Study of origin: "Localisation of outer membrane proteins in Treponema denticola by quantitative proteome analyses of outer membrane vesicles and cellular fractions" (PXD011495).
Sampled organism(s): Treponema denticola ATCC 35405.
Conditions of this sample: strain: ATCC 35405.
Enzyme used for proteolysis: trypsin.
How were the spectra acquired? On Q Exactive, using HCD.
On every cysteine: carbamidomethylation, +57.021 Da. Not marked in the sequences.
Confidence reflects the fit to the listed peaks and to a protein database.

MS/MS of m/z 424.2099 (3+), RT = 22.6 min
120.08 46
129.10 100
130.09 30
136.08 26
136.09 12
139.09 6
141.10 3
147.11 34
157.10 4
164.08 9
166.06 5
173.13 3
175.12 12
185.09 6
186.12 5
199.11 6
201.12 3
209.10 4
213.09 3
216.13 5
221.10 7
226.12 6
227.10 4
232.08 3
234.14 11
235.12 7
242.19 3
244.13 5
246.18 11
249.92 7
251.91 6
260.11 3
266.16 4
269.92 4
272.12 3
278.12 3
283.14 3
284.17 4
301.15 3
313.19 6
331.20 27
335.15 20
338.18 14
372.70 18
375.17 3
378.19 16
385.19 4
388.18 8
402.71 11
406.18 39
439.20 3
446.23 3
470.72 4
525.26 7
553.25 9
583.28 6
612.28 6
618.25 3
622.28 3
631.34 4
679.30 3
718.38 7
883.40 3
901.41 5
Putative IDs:
- [+26.0157]-HGGGAFSGKDPSK (confidence 90%)
Modifications: an acetaldehyde adduct on the N-terminus; Calculated mass: 1269.6102 Da; Precursor error: -1.8 ppm; Backbone bonds with an ion: 11 of 12; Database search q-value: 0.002; From protein: S-adenosylmethionine synthase (metK, Q73JR4); Residues: 265-277; Species: Treponema denticola; Precursor neutral mass: 1269.608 Da; Stretches of unproven order: G8-K9
Peak labels:
* 147.11 = y1
* 234.14 = y2
* 331.20 = y3
* 446.23 = y4
* 631.34 = y6
* 718.38 = y7
* 164.08 = b1
* 221.10 = b2
* 278.12 = b3
* 335.15 = b4
* 406.18 = b5
* 553.25 = b6
* 470.72 = b10++
* 129.10 = y1-H2O
* 130.09 = y1-NH3
* 216.13 = y2-H2O
* 313.19 = y3-H2O
* 157.10 = y3-H2O++
* 260.11 = b3-H2O
* 622.28 = b7-H2O
* 679.30 = b8-H2O
* 136.09 = a1
* 378.19 = a5
* 525.26 = a6
* 185.09 = internal PS
* 186.12 = internal GK
* 213.09 = internal DP
* 244.13 = internal KD
* 301.15 = internal GKD
* 388.18 = internal SGKD
* 120.08 = immonium F